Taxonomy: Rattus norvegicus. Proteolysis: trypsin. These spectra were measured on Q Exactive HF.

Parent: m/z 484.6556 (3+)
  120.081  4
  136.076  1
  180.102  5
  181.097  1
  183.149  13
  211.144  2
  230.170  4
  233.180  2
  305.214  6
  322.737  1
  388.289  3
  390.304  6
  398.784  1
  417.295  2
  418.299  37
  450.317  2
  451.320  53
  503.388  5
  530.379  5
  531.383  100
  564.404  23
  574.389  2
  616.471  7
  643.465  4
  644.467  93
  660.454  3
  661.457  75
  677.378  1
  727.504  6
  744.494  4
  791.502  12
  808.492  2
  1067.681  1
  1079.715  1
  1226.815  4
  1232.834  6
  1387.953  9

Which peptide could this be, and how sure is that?
1. [+304.2071]-LLLM[+15.9949]PLK[+304.2071] (confident)

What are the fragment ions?
183.149 int. PL-CO, 211.144 int. PL, 305.214 intact tag, 390.304 a1, 418.299 b1, 451.320 y1, 503.388 a2, 531.383 b2, 564.404 y2, 616.471 a3, 644.467 b3, 661.457 y3, 727.504 b4-CH4SO, 744.494 y4-CH4SO, 791.502 b4, 808.492 y4

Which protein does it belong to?
Electrogenic sodium bicarbonate cotransporter 1 (Slc4a4, Q9JI66), residues 928 to 934 (shared; other genes: 1).

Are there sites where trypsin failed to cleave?
Missed cleavages: none.